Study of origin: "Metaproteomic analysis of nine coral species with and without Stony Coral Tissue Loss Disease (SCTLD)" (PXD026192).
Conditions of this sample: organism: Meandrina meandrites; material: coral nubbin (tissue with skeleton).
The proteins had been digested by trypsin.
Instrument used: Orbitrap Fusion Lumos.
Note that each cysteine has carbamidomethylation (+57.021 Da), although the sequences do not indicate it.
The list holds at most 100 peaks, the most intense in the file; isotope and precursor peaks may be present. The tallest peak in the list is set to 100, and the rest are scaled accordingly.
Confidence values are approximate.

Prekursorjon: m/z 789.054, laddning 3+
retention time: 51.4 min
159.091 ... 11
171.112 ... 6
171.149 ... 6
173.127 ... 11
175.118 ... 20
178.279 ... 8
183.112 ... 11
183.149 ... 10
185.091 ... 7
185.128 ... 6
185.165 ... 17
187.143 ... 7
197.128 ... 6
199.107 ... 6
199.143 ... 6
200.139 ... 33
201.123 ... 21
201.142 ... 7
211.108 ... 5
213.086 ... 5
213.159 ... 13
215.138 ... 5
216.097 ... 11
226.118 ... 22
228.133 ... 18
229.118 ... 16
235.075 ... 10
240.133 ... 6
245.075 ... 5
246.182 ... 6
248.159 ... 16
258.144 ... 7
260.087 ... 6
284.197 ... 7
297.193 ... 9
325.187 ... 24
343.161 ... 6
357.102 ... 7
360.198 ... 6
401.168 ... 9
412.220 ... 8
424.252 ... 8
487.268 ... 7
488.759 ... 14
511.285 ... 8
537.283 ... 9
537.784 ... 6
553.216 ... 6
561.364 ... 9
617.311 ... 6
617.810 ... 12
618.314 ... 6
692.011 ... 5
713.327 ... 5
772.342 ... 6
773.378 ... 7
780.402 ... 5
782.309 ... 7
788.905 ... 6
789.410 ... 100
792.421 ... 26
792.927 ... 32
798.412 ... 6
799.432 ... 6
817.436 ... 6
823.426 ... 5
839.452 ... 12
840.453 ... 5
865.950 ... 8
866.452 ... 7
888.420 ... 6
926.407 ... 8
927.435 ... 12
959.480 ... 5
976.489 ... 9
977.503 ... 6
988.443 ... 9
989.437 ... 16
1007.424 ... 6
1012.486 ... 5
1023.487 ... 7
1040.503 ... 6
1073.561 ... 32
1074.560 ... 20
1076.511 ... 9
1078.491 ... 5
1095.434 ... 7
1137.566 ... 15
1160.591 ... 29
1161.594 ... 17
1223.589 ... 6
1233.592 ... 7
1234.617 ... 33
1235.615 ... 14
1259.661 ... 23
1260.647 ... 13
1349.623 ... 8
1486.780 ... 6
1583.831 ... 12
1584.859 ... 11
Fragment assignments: [(248.159, "y2"), (561.364, "y5"), (839.452, "y7"), (976.489, "y8"), (488.759, "y8++"), (1073.561, "y9"), (537.283, "y9++"), (1160.591, "y10"), (1259.661, "y11"), (1486.780, "y14"), (1583.831, "y15"), (792.421, "y15++"), (865.950, "y16++"), (1040.503, "y19++"), (229.118, "b2"), (401.168, "b4"), (782.309, "b7"), (1007.424, "b10"), (959.480, "y8-NH3"), (211.108, "b2-H2O"), (201.123, "a2"), (258.144, "a3"), (226.118, "PGA internal"), (228.133, "GAV internal"), (260.087, "GN[Deamidated]S internal"), (325.187, "PGAV internal"), (424.252, "PGAVV internal"), (511.285, "PGAVVS internal"), (713.327, "PHYDSL internal"), (537.784, "y9++ 13C"), (792.927, "y15++ 13C"), (840.453, "y7 13C"), (866.452, "y16++ 13C"), (1074.560, "y9 13C"), (1161.594, "y10 13C")]
Likeliest peptide: LDGN[Deamidated]SM[Oxidation]FPGAVVSPHYDSLLTK
Estimated probability: 98%
Modified residues: deamidation on N4 and oxidation on M6
Theoretical neutral mass: 2364.1308 Da
Explained intensity: 41%
Stretches of unproven order: L1-D2, S5-M6, G9-A10, Y16-D17, S18-L20, T21-K22